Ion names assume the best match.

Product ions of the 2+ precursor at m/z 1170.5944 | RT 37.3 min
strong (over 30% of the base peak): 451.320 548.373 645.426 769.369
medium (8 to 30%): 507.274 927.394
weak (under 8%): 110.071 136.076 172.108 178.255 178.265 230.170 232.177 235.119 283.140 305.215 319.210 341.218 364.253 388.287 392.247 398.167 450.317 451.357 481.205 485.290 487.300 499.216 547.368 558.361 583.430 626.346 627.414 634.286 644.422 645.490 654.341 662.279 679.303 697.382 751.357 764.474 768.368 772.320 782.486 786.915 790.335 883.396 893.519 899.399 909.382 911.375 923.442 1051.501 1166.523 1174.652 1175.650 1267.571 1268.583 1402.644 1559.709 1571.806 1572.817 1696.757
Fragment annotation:
  451.32 y1 +K[+304.2071]
  548.37 y2 +P
  645.43 y3 +P
  782.49 y4 +H
  1174.65 y7 +TYQ
  1571.81 y11
  392.25 b1 +[+304.2071]-S
  507.27 b2 +D
  654.34 b3 +F
  769.37 b4 +D
  923.44 b6 +PG
  1051.50 b7 +Q
  1166.52 b8 +D
  1267.57 b9 +T
  627.41 y3-H2O
  764.47 y4-H2O
  893.52 y5-NH3
  751.36 b4-H2O
  364.25 a1
  626.35 a3
  235.12 HP internal
  283.14 PGQ internal
  398.17 DPGQ internal
  499.22 PGQDT internal
  662.28 PGQDTY internal
  110.07 imm(H)
  136.08 imm(Y)
  305.22 cleaved tag
  1175.65 y7 13C
  1268.58 b9 13C
Shortlist:
1. [+304.2071]-SDFDPGQDTYQHPPK[+304.2071], probability 0.99
Chemical formula: C92[13C]14H156N22[15N]4O33; Monoisotopic mass: 2339.1679 Da; Matched intensity: 77%; Bond coverage: 12 of 14; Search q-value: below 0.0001; Source protein: Aconitate hydratase, mitochondrial (Aco2, Q99KI0); Residues: 535-549; Protein's organism: Mus musculus; Measured neutral mass: 2339.174 Da; Residues whose order the peaks leave open: P5-G6, Y10-Q11

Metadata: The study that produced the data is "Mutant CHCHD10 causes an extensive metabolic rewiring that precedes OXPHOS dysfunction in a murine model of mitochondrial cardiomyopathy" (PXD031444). Sample from Mus musculus. Conditions of this sample: material: heart. Protein cleavage by trypsin. The peptide ions were fragmented by HCD; the mass spectrometer was Orbitrap Fusion Lumos.